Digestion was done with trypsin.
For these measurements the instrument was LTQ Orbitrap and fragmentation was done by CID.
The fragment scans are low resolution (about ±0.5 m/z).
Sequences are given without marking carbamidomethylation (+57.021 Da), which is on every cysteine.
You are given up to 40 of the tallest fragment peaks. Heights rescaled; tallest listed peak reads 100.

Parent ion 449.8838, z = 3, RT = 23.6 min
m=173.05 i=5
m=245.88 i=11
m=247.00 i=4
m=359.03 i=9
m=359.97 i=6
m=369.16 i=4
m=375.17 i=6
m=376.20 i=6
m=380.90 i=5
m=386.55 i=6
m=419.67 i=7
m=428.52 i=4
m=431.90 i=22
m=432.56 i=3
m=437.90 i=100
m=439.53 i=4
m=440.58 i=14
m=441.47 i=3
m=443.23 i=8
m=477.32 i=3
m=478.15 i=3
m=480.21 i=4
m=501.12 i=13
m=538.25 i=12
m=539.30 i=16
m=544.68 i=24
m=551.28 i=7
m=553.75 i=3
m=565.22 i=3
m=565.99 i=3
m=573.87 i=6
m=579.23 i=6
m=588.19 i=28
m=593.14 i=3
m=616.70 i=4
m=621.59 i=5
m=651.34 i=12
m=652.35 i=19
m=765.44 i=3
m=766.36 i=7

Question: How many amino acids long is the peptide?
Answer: 12 residues in total.

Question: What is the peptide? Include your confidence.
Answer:
  DGSSYTWAVHPK (confident, 99%)

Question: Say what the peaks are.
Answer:
b2 173.05
y6²⁺ 369.16
y7²⁺ 419.67
y4 480.21
y8²⁺ 501.12
y9²⁺ 544.68
y5 551.28
y10²⁺ 588.19
y11²⁺ 616.70

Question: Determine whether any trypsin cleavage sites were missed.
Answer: The peptide contains none.

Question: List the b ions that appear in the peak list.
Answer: b2.

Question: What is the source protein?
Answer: Formate acetyltransferase (C8U37_10680, A0A2T5IM95), residues 662 to 673.